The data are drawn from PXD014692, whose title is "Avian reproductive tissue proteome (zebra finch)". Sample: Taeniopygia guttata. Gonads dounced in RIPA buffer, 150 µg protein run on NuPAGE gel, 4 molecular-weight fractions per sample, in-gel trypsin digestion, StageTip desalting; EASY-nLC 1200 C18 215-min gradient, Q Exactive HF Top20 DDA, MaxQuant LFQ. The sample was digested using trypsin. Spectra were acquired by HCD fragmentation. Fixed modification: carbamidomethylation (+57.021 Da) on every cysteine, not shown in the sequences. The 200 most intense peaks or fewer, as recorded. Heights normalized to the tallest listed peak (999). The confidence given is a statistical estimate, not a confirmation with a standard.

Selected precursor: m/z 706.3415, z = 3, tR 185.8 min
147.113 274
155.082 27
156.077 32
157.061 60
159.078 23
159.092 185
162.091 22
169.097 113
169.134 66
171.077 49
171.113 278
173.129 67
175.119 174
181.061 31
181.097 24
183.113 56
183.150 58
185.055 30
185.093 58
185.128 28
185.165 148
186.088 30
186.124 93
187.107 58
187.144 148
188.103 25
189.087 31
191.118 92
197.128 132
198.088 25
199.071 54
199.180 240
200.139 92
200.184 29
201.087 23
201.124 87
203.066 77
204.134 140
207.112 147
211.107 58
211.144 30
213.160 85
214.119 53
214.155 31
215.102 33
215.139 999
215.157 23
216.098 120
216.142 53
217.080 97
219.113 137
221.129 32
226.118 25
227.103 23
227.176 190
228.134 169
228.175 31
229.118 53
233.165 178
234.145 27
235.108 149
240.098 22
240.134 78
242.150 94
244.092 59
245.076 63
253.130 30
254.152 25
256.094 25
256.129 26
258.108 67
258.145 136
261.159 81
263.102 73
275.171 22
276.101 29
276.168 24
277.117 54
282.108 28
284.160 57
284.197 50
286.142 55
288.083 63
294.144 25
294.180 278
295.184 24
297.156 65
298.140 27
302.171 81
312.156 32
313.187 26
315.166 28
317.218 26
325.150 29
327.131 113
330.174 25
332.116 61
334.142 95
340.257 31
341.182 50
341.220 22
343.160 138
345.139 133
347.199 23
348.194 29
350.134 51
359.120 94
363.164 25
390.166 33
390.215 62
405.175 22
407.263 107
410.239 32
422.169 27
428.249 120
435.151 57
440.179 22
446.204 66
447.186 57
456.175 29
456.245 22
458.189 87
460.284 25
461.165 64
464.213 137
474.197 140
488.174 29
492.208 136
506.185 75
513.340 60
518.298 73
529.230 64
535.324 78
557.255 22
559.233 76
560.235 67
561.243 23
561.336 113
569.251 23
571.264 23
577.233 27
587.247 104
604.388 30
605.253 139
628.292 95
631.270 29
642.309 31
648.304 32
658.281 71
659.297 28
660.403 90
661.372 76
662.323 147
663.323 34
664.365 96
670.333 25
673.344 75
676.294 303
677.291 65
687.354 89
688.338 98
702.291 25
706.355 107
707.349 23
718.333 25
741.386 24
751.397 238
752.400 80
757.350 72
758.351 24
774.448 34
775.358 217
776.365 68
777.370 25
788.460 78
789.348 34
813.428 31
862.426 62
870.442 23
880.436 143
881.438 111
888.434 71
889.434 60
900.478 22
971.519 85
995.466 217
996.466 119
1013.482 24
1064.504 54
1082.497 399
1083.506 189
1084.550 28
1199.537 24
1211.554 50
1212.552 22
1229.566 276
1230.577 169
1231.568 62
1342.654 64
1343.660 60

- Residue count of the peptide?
  A total of 19 residues.

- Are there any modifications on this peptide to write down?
  No, none to report.

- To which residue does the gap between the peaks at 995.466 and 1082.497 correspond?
  Measured gap 87.031 versus residue mass 87.032: a match to serine (S).

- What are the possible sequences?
  VAFDGDAVIFSDESEQIFK
P(correct): 99%
Alternatives: none close

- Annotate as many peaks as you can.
  147.113: y1+
171.113: b2+
204.134: y3++
244.092: GDA internal
276.168: y2-H2O+
284.197: AVI internal
288.083: DGD internal
294.180: y2+
295.184: y2+ 13C
327.131: SEQ-H2O internal
334.142: AFD internal
343.160: GDAV internal
345.139: SEQ internal
350.134: FSD internal
359.120: DGDA internal
407.263: y3+
435.151: FDGD internal
518.298: y4-NH3+
535.324: y4+
587.247: b6-H2O+
605.253: b6+
658.281: b7-H2O+
664.365: y5+
676.294: b7+
677.291: b7+ 13C
751.397: y6+
752.400: y6+ 13C
757.350: b8-H2O+
758.351: b8-H2O+ 13C
775.358: b8+
776.365: b8+ 13C
777.370: b8+ 13C2
862.426: y7-H2O+
870.442: b9-H2O+
880.436: y7+
881.438: y7+ 13C
888.434: b9+
889.434: b9+ 13C
995.466: y8+
996.466: y8+ 13C
1064.504: y9-H2O+
1082.497: y9+
1083.506: y9+ 13C
1211.554: y10-H2O+
1212.552: y10-H2O+ 13C
1229.566: y10+
1230.577: y10+ 13C
1342.654: y11+
1343.660: y11+ 13C